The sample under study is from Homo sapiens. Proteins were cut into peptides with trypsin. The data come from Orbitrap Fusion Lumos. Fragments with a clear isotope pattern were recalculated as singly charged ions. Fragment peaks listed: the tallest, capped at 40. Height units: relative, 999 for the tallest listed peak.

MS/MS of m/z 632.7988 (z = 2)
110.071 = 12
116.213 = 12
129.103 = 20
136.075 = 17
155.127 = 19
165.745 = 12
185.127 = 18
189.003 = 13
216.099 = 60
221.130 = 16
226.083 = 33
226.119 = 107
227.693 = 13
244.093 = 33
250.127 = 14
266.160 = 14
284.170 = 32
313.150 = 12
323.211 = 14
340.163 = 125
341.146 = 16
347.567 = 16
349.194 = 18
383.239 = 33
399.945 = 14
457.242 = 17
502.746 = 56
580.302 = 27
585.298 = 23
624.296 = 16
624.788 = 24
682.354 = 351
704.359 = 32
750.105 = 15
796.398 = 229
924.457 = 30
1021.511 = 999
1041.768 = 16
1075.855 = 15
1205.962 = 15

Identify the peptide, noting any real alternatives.
NEPQNPGANSAR[Label:13C(6)15N(4)] 99%

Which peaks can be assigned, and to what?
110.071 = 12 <?>
116.213 = 12 <?>
129.103 = 20 <?>
136.075 = 17 <?>
155.127 = 19 <?>
165.745 = 12 <?>
185.127 = 18 <y1>
189.003 = 13 <?>
216.099 = 60 <a2>
221.130 = 16 <?>
226.083 = 33 <b2-H2O>
226.119 = 107 <int. PQ>
227.693 = 13 <?>
244.093 = 33 <b2>
250.127 = 14 <?>
266.160 = 14 <?>
284.170 = 32 <?>
313.150 = 12 <a3>
323.211 = 14 <?>
340.163 = 125 <int. PQN>
341.146 = 16 <b3>
347.567 = 16 <?>
349.194 = 18 <?>
383.239 = 33 <?>
399.945 = 14 <?>
457.242 = 17 <y4>
502.746 = 56 <y10-NH3++>
580.302 = 27 <?>
585.298 = 23 <y6>
624.296 = 16 <?>
624.788 = 24 <?>
682.354 = 351 <y7>
704.359 = 32 <?>
750.105 = 15 <?>
796.398 = 229 <y8>
924.457 = 30 <y9>
1021.511 = 999 <y10>
1041.768 = 16 <?>
1075.855 = 15 <?>
1205.962 = 15 <?>